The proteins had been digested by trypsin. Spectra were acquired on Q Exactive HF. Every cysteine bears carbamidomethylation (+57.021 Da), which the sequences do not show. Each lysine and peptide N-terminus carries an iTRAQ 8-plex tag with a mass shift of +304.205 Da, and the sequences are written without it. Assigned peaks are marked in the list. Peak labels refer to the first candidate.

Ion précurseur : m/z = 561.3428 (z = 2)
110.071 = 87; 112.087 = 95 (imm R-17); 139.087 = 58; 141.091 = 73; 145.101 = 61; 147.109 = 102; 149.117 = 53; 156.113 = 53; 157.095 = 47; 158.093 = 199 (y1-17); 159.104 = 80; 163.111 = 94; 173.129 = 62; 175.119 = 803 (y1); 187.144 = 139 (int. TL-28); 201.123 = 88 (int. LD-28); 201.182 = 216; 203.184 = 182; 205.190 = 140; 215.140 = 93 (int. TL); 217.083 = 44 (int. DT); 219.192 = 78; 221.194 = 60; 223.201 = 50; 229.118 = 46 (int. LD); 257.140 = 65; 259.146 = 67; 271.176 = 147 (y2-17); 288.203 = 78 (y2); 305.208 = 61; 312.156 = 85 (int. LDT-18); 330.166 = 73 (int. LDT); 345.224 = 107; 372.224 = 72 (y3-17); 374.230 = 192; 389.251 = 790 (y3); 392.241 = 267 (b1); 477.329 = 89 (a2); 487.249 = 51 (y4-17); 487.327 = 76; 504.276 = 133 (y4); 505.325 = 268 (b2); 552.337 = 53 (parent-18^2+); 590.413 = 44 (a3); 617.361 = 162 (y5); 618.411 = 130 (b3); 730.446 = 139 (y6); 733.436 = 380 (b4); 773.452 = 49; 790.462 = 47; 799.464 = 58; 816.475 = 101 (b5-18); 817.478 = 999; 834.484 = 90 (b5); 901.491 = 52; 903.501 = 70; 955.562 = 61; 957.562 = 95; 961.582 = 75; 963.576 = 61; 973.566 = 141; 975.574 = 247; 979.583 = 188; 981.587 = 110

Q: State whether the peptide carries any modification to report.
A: No.

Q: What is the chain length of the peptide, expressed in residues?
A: 7 residues long.

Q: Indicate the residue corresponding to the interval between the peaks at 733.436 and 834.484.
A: A residue mass of 101.048, that of threonine (T), matches the observed gap of 101.048.

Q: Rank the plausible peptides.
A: SLLDTLR (99%)

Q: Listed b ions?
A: b1, b2, b3, b4 and b5.

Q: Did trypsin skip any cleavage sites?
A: Count: 0.

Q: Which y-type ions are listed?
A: y1, y2, y3, y4, y5 and y6.

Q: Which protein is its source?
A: Serine/threonine-protein phosphatase 4 regulatory subunit 1 (PPP4R1, A0A452F1B3), residues 56 to 62.